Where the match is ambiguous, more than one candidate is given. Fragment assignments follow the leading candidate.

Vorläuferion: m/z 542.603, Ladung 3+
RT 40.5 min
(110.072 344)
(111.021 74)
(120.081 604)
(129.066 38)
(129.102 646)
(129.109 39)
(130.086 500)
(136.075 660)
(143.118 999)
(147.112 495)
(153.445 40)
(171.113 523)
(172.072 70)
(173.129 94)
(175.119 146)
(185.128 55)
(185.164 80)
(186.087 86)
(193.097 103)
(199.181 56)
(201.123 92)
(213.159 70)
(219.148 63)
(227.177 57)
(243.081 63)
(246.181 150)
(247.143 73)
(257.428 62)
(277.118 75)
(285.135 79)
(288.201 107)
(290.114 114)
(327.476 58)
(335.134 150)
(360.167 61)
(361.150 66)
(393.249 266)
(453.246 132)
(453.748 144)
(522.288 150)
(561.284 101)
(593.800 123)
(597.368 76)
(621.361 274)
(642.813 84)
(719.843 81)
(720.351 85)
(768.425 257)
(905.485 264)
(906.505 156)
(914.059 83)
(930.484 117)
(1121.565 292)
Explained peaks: 110.07 [imm(H)], 120.08 [imm(F)], 129.10 [y1-H2O], 130.09 [y1-NH3], 136.08 [imm(Y)], 143.12 [a2], 147.11 [y1], 171.11 [b2], 172.07 [int(NG)], 186.09 [int(AN)], 219.15 [int(FV-CO)], 246.18 [y2], 247.14 [int(FV)], 277.12 [int(EF)], 285.14 [int(HF)], 335.13 [int(NGY)], 393.25 [y3], 453.25 [y7²⁺], 453.75 [y7²⁺+i], 522.29 [y4], 561.28 [y9²⁺], 621.36 [y5], 642.81 [y10²⁺], 719.84 [y12-NH3²⁺], 720.35 [y12-NH3²⁺+i], 768.43 [y6], 905.49 [y7], 1121.57 [y9]
Leading candidate: VANGYSEHFVEFVK
Confidence in the match: 0.99
Modified residues: none; Bonds covered: 10 of 13; Residues whose order the peaks leave open: V1-A2, N3-G4, S6-E7

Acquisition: Species of origin: Homo sapiens. Fragmentation mode: HCD.